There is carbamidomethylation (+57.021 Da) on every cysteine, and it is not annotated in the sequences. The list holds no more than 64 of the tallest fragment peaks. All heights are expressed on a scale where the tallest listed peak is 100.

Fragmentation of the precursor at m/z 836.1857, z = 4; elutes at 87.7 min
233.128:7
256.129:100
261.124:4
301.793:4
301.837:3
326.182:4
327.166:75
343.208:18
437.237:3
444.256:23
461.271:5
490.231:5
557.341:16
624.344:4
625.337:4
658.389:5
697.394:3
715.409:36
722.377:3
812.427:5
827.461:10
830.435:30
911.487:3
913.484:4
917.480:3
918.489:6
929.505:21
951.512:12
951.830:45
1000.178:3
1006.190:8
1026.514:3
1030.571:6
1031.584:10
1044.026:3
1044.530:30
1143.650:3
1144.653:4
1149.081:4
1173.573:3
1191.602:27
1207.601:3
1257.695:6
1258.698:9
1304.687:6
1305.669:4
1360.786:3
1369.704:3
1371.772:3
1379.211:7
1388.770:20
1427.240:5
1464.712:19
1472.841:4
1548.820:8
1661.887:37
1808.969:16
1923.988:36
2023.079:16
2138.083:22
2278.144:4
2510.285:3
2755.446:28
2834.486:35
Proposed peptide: (ac)-AAAAYPPLEERPLKNTICLFDVDGTLTPAR
Certainty: 0.99
Close rivals: none
Calculated mass: 3340.7126 Da
Precursor error: +0.3 ppm
Explained intensity: 61%
Protein: Phosphomannomutase (SMACR_00611, A0A8S8ZKK7)
Protein positions: 2-31
Peak labels:
233.128:7 <int. YP-CO>
256.129:100 <b3>
261.124:4 <int. YP>
301.793:4 <none>
301.837:3 <none>
326.182:4 <y3-NH3>
327.166:75 <b4>
343.208:18 <y3>
437.237:3 <int. PPLE>
444.256:23 <y4>
461.271:5 <none>
490.231:5 <b5>
557.341:16 <y5>
624.344:4 <none>
625.337:4 <none>
658.389:5 <y6>
697.394:3 <y7-H2O>
715.409:36 <y7>
722.377:3 <none>
812.427:5 <y8-H2O>
827.461:10 <none>
830.435:30 <y8>
911.487:3 <y9-H2O>
913.484:4 <none>
917.480:3 <none>
918.489:6 <none>
929.505:21 <y9>
951.512:12 <y25^3+>
951.830:45 <none>
1000.178:3 <none>
1006.190:8 <none>
1026.514:3 <y10-H2O>
1030.571:6 <none>
1031.584:10 <none>
1044.026:3 <none>
1044.530:30 <y10>
1143.650:3 <none>
1144.653:4 <none>
1149.081:4 <none>
1173.573:3 <none>
1191.602:27 <y11>
1207.601:3 <none>
1257.695:6 <none>
1258.698:9 <none>
1304.687:6 <y12>
1305.669:4 <none>
1360.786:3 <none>
1369.704:3 <y24-NH3^2+>
1371.772:3 <none>
1379.211:7 <none>
1388.770:20 <none>
1427.240:5 <none>
1464.712:19 <y13>
1472.841:4 <none>
1548.820:8 <none>
1661.887:37 <none>
1808.969:16 <none>
1923.988:36 <none>
2023.079:16 <none>
2138.083:22 <none>
2278.144:4 <none>
2510.285:3 <none>
2755.446:28 <y24>
2834.486:35 <y25-H2O>

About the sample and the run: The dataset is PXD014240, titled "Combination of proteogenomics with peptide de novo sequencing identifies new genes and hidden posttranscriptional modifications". The analysed material came from Sordaria macrospora. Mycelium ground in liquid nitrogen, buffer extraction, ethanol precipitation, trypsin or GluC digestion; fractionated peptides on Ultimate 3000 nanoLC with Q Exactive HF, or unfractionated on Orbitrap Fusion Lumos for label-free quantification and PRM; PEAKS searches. Recorded for this sample: strain: R19027 (wild type); genotype: wild type; genome: PRJNA391581; material: mycelium; time: 7 days; medium: BMM liquid medium; method: trypsin digestion, pH 8. The proteins underwent trypsin digestion.